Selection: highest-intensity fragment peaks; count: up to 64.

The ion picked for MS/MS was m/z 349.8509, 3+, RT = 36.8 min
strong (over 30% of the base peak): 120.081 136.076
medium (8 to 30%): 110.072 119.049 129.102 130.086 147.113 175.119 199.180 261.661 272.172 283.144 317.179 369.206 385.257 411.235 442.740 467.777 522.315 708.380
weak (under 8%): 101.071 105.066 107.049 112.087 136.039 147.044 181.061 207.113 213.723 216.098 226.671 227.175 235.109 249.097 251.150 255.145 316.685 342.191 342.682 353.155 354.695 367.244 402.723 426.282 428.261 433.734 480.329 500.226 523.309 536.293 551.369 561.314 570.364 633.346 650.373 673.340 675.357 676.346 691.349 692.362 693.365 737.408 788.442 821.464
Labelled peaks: {"136.076": "immonium Y", "120.081": "immonium F", "272.172": "y2", "522.315": "y4", "261.661": "y4++", "369.206": "y6++", "110.072": "immonium H", "385.257": "y3", "442.740": "y7++", "175.119": "y1", "283.144": "a2", "317.179": "y5-NH3++", "650.373": "y5", "101.071": "immonium Q", "737.408": "y6", "207.113": "int FS-CO", "255.145": "y2-NH3", "216.098": "int SQ", "353.155": "int SQH", "251.150": "int HL", "633.346": "y5-NH3", "433.734": "y7-H2O++", "367.244": "y3-H2O", "235.109": "int FS", "112.087": "immonium R-NH3", "500.226": "int FSQH"}
Match: YFSQHLPR
Estimated confidence: 99%
Modifications: none
Calculated monoisotopic mass: 1046.5298 Da
Share of listed intensity explained: 61%
Cleavages seen: 7 of 7
Organism: Mus musculus
Measured neutral mass: 1046.531 Da
Order not shown by the fragments: none

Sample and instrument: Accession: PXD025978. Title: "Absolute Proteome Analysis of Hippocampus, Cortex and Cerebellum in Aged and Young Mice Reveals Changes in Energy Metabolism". This one is from Mus musculus. The sample: strain: C57BL/10J; extract: SDS lysate, MED FASP LysC and trypsin digest. Enzymatic digestion was performed using trypsin. Instrument: Q Exactive HF; fragmentation: HCD.